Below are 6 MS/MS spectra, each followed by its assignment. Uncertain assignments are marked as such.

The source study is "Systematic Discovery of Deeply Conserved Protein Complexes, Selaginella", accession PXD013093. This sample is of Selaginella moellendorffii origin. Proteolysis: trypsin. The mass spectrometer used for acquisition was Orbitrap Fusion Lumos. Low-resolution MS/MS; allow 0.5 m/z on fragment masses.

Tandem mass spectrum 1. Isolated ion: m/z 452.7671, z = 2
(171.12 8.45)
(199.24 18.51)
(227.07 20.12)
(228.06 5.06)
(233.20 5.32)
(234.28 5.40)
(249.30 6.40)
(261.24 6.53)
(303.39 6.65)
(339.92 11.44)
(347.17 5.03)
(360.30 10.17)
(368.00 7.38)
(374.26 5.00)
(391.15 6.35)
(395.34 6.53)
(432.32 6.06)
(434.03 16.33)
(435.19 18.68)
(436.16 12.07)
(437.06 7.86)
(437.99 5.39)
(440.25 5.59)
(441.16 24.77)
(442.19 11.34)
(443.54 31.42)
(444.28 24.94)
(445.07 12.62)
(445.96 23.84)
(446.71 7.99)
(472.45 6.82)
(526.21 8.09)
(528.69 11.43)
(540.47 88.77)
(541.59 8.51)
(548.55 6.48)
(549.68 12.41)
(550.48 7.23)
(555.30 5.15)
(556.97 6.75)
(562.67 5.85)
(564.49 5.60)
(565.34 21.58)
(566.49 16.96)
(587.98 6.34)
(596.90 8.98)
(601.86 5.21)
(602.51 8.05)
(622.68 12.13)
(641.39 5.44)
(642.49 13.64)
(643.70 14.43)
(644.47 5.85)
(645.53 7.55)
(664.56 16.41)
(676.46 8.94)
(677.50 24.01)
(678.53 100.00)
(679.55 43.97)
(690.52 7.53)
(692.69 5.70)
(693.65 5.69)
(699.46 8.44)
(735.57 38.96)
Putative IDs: unidentified
Measured neutral mass: 903.520 Da

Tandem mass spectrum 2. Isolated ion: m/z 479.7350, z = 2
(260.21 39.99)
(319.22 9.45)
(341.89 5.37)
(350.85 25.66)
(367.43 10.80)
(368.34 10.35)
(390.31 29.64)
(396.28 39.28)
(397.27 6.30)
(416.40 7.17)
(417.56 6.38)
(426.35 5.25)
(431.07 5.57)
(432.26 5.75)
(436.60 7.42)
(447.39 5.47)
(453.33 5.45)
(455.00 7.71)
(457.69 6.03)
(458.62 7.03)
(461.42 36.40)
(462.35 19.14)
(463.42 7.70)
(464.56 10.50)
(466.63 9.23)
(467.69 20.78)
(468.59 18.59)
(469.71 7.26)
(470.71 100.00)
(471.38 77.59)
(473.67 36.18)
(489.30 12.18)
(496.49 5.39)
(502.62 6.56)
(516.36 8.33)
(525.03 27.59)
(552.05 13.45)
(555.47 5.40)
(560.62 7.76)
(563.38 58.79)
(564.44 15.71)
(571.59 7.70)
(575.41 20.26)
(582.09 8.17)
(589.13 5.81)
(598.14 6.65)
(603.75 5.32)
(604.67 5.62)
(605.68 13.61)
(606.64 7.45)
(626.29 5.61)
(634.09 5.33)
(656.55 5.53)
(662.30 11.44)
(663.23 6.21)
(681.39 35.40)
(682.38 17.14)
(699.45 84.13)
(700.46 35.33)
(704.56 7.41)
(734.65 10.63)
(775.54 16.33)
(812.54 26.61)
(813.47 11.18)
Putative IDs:
1. (pyro)-QFHSSEIK, 40%
Measured neutral mass: 957.455 Da
Ion assignments:
(260.21 39.99) "y(2)"
(319.22 9.45) "?"
(341.89 5.37) "?"
(350.85 25.66) "y(6)^2"
(367.43 10.80) "?"
(368.34 10.35) "?"
(390.31 29.64) "?"
(396.28 39.28) "b(3)"
(397.27 6.30) "b(3) 13C"
(416.40 7.17) "?"
(417.56 6.38) "?"
(426.35 5.25) "?"
(431.07 5.57) "?"
(432.26 5.75) "?"
(436.60 7.42) "?"
(447.39 5.47) "?"
(453.33 5.45) "?"
(455.00 7.71) "?"
(457.69 6.03) "?"
(458.62 7.03) "?"
(461.42 36.40) "?"
(462.35 19.14) "?"
(463.42 7.70) "?"
(464.56 10.50) "?"
(466.63 9.23) "?"
(467.69 20.78) "?"
(468.59 18.59) "?"
(469.71 7.26) "?"
(470.71 100.00) "precursor-H2O^2"
(471.38 77.59) "?"
(473.67 36.18) "?"
(489.30 12.18) "?"
(496.49 5.39) "?"
(502.62 6.56) "?"
(516.36 8.33) "?"
(525.03 27.59) "?"
(552.05 13.45) "?"
(555.47 5.40) "?"
(560.62 7.76) "?"
(563.38 58.79) "y(5)"
(564.44 15.71) "y(5) 13C"
(571.59 7.70) "?"
(575.41 20.26) "?"
(582.09 8.17) "?"
(589.13 5.81) "?"
(598.14 6.65) "?"
(603.75 5.32) "?"
(604.67 5.62) "?"
(605.68 13.61) "?"
(606.64 7.45) "?"
(626.29 5.61) "?"
(634.09 5.33) "?"
(656.55 5.53) "?"
(662.30 11.44) "?"
(663.23 6.21) "?"
(681.39 35.40) "b(6)-H2O"
(682.38 17.14) "?"
(699.45 84.13) "b(6)"
(700.46 35.33) "y(6)"
(704.56 7.41) "?"
(734.65 10.63) "?"
(775.54 16.33) "?"
(812.54 26.61) "b(7)"
(813.47 11.18) "b(7) 13C"

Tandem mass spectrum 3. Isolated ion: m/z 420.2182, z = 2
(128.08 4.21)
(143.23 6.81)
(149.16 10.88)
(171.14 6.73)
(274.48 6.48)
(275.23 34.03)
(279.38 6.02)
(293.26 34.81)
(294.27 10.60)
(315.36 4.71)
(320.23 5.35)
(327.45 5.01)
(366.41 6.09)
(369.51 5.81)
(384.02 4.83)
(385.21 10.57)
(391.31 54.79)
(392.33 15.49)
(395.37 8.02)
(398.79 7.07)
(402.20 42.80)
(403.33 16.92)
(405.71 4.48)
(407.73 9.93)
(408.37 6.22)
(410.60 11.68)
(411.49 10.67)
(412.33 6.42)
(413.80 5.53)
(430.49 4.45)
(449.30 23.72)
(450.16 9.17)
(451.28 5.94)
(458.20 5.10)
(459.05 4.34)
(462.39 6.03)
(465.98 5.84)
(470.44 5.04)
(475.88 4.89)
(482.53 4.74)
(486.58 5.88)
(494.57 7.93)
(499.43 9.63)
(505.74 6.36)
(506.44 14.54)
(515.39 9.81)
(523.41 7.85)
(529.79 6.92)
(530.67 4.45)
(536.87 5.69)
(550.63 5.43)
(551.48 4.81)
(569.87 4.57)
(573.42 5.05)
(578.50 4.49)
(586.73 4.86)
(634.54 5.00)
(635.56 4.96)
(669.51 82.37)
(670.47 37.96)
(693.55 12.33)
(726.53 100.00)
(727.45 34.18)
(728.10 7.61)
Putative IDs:
1. IGYDPFK, 95%
Molecular formula: C41H58N8O11
Calculated monoisotopic mass: 838.4225 Da
Cleavages seen: 5 of 6
Measured neutral mass: 838.422 Da
Ion assignments:
(128.08 4.21) "?"
(143.23 6.81) "a(2)"
(149.16 10.88) "?"
(171.14 6.73) "b(2)"
(274.48 6.48) "?"
(275.23 34.03) "?"
(279.38 6.02) "?"
(293.26 34.81) "?"
(294.27 10.60) "?"
(315.36 4.71) "?"
(320.23 5.35) "?"
(327.45 5.01) "?"
(366.41 6.09) "?"
(369.51 5.81) "?"
(384.02 4.83) "?"
(385.21 10.57) "?"
(391.31 54.79) "y(3)"
(392.33 15.49) "y(3) 13C"
(395.37 8.02) "?"
(398.79 7.07) "?"
(402.20 42.80) "?"
(403.33 16.92) "?"
(405.71 4.48) "?"
(407.73 9.93) "?"
(408.37 6.22) "?"
(410.60 11.68) "?"
(411.49 10.67) "?"
(412.33 6.42) "?"
(413.80 5.53) "?"
(430.49 4.45) "?"
(449.30 23.72) "b(4)"
(450.16 9.17) "b(4) 13C"
(451.28 5.94) "?"
(458.20 5.10) "?"
(459.05 4.34) "?"
(462.39 6.03) "?"
(465.98 5.84) "?"
(470.44 5.04) "?"
(475.88 4.89) "?"
(482.53 4.74) "?"
(486.58 5.88) "?"
(494.57 7.93) "?"
(499.43 9.63) "?"
(505.74 6.36) "?"
(506.44 14.54) "y(4)"
(515.39 9.81) "?"
(523.41 7.85) "?"
(529.79 6.92) "?"
(530.67 4.45) "?"
(536.87 5.69) "?"
(550.63 5.43) "?"
(551.48 4.81) "?"
(569.87 4.57) "?"
(573.42 5.05) "?"
(578.50 4.49) "?"
(586.73 4.86) "?"
(634.54 5.00) "?"
(635.56 4.96) "?"
(669.51 82.37) "y(5)"
(670.47 37.96) "y(5) 13C"
(693.55 12.33) "b(6)"
(726.53 100.00) "y(6)"
(727.45 34.18) "y(6) 13C"
(728.10 7.61) "?"

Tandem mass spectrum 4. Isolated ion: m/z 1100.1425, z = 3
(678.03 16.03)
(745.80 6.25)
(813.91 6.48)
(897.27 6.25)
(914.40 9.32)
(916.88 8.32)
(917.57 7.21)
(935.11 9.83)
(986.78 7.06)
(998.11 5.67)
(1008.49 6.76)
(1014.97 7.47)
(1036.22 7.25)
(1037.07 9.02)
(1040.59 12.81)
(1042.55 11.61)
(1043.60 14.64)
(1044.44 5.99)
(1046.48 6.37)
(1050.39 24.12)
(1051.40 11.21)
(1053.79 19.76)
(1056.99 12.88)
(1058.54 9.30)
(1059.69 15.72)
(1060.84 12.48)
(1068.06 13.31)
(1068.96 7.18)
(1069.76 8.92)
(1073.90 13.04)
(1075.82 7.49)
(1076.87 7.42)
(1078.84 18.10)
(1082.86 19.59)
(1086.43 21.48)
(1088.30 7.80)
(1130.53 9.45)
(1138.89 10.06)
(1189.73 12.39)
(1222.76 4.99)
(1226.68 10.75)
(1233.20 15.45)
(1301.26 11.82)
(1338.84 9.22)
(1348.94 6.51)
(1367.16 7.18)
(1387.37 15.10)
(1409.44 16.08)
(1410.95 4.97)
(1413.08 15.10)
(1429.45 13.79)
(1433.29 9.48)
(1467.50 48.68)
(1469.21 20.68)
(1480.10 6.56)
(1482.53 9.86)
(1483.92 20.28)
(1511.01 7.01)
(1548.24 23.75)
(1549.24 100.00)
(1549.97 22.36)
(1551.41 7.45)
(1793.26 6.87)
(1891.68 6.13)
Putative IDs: no confident match
Measured neutral mass: 3297.406 Da

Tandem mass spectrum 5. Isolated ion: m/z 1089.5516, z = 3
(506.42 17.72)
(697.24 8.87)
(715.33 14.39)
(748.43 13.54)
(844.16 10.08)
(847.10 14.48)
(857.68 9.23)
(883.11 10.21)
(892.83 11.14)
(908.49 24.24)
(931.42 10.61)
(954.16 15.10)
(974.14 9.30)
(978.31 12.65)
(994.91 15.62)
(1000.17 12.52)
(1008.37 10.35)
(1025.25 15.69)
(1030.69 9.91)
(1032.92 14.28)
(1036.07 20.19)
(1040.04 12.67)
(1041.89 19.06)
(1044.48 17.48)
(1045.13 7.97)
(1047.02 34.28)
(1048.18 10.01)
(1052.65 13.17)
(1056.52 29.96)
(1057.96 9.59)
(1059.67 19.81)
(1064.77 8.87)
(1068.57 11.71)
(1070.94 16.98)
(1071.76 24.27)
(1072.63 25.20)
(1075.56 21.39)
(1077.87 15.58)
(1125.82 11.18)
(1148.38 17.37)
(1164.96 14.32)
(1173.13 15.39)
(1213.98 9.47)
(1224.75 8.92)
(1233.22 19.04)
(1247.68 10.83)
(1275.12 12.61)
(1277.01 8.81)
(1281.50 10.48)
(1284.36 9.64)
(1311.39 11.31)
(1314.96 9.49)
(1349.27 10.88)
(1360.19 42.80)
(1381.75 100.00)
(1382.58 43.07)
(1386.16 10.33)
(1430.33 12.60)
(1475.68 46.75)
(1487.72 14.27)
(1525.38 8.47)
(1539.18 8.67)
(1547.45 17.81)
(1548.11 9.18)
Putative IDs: no peptide assigned
Measured neutral mass: 3265.633 Da

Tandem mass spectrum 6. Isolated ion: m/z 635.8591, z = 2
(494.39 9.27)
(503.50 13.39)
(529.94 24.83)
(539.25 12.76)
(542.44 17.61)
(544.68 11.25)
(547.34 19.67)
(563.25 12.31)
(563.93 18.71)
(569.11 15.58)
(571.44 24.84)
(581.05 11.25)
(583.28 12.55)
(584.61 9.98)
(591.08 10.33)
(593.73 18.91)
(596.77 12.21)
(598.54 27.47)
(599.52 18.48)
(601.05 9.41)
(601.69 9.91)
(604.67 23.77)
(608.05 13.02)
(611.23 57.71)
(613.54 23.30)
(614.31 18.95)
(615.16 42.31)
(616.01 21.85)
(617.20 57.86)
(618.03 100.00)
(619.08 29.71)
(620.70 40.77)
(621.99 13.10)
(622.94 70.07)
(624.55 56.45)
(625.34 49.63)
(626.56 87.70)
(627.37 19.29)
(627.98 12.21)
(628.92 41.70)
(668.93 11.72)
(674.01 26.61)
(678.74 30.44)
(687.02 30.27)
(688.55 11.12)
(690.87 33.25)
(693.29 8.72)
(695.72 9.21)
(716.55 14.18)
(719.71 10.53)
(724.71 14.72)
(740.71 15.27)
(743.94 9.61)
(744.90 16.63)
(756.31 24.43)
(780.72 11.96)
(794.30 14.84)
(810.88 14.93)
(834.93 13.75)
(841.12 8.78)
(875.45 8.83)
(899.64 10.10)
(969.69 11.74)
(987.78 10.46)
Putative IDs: unassigned
Measured neutral mass: 1269.704 Da